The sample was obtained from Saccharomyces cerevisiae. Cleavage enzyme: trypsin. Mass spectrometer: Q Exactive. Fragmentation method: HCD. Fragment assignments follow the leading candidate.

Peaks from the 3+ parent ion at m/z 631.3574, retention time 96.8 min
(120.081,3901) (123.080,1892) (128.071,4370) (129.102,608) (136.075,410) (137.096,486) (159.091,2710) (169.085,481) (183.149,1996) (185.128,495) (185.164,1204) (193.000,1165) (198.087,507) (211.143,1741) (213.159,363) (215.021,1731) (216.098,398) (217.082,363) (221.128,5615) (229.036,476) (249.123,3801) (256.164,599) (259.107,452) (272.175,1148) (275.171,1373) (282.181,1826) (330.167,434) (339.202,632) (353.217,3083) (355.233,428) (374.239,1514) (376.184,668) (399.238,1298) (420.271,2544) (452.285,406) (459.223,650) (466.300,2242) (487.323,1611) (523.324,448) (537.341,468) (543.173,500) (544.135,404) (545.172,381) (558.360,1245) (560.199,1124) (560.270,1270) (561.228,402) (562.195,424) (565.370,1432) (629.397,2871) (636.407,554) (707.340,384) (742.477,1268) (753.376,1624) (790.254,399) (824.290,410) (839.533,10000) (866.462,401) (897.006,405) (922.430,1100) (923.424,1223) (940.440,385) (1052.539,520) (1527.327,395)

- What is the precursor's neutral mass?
  With 1.00728 as the proton mass, (m/z − 1.00728) × 3 = 1891.050 Da.

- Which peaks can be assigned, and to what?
  275.17: y3; 374.24: y4; 487.32: y5; 558.36: y6; 629.40: y7; 742.48: y8; 839.53: y9; 420.27: y9^2; 249.12: b2; 940.44: b8; 129.10: y1-H2O; 459.22: b4-H2O; 560.27: b5-H2O; 707.34: b6-H2O; 922.43: b8-H2O; 221.13: a2; 183.15: internal LP-CO; 185.13: internal LA; 185.16: internal IV-CO; 198.09: internal NT-H2O; 211.14: internal LP; 213.16: internal IV; 216.10: internal NT; 217.08: internal DT; 256.16: internal LAA; 282.18: internal PLA; 330.17: internal IDT; 353.22: internal PLAA; 355.23: internal AAIV; 376.18: internal FID; 466.30: internal PLAAI; 565.37: internal PLAAIV; 120.08: F immonium

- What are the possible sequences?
  #1 TFIDTFNTLPLAAIVAGK [99%]

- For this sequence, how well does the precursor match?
  Error +2.6 ppm vs. calculated m/z 631.3558.